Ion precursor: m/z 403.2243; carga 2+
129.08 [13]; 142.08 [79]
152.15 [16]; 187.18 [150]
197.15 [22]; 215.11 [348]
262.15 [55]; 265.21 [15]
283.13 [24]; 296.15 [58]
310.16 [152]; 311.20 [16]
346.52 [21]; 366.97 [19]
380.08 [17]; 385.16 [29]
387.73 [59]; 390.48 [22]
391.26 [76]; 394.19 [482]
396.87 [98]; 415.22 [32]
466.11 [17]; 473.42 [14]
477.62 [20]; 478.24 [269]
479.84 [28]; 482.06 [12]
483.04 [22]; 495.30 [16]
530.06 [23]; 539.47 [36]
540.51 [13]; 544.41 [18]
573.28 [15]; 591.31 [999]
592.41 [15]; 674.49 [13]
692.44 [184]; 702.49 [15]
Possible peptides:
1) ITLSESR (prob. 0.99)
Formula: C33H60N10O13; Monoisotopic mass: 804.4341 Da; Matched intensity: 81%; Protein: Uncharacterized protein (NWMN_1341, A0A0H3KCR3); Organism: Staphylococcus aureus; Observed mass: 804.434 Da
Assigned peaks:
129.08 [13] [?]; 142.08 [79] [?]
152.15 [16] [?]; 187.18 [150] [a(2)]
197.15 [22] [b(2)-H2O]; 215.11 [348] [b(2)]
262.15 [55] [y(2)]; 265.21 [15] [?]
283.13 [24] [?]; 296.15 [58] [y(5)++]
310.16 [152] [b(3)-H2O]; 311.20 [16] [?]
346.52 [21] [?]; 366.97 [19] [?]
380.08 [17] [?]; 385.16 [29] [?]
387.73 [59] [?]; 390.48 [22] [?]
391.26 [76] [y(3)]; 394.19 [482] [precursor-H2O++]
396.87 [98] [?]; 415.22 [32] [b(4)]
466.11 [17] [?]; 473.42 [14] [?]
477.62 [20] [?]; 478.24 [269] [y(4)]
479.84 [28] [?]; 482.06 [12] [?]
483.04 [22] [?]; 495.30 [16] [?]
530.06 [23] [?]; 539.47 [36] [?]
540.51 [13] [?]; 544.41 [18] [?]
573.28 [15] [?]; 591.31 [999] [y(5)]
592.41 [15] [y(5) isotope]; 674.49 [13] [?]
692.44 [184] [y(6)]; 702.49 [15] [?]

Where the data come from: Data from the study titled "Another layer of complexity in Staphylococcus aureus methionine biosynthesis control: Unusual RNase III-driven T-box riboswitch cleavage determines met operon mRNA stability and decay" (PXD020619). Derived from Staphylococcus aureus subsp. aureus str. Newman. The sample: strain: Newman; material: cells; medium: chemically defined medium without methionine; treatment: methionine addition after methionine deprivation; dose: 10 mM methionine; time: 240 min after methionine addition; method: Orbitrap Elite, label-free. The sample was digested using trypsin. For these spectra the fragmentation method was CID. Fragment masses are of low resolution, good to about 0.5 m/z.